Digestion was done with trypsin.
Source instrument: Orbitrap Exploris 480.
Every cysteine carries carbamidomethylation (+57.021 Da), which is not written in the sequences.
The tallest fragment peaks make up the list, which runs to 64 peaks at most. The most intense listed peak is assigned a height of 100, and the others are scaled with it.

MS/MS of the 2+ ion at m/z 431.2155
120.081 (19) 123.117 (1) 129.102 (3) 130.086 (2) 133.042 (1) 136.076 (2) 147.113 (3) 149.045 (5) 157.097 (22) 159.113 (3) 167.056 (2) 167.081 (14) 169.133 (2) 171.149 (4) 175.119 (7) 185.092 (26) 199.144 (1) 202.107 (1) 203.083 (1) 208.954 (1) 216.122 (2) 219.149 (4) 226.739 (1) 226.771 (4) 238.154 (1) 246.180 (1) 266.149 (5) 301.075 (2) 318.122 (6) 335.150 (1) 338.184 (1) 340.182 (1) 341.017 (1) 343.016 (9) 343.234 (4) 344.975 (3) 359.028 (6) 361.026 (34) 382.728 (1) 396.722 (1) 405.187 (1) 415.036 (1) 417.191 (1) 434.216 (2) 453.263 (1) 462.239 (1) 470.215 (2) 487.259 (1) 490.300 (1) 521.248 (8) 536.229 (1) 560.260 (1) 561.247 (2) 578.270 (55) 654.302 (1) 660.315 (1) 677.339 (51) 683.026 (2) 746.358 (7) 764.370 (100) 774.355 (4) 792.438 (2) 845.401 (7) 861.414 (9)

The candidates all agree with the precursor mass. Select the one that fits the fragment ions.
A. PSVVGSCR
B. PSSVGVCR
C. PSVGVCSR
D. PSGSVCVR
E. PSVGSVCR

Select E (PSVGSVCR). Matched fragment ions of the b and y series: 6 for A, 6 for B, 6 for C, 5 for D and 8 for E.

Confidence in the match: secure, 99%
Fragment annotation:
Imm-C(cam): 133.042
a2: 157.097
b2-H2O: 167.081
y1: 175.119
b2: 185.092
b3-H2O: 266.149
y2-NH3: 318.122
y2: 335.150
y3-NH3: 417.191
y3: 434.216
y4: 521.248
y5-H2O: 560.260
y5-NH3: 561.247
y5: 578.270
y6-NH3: 660.315
y6: 677.339
y7-H2O: 746.358
y7: 764.370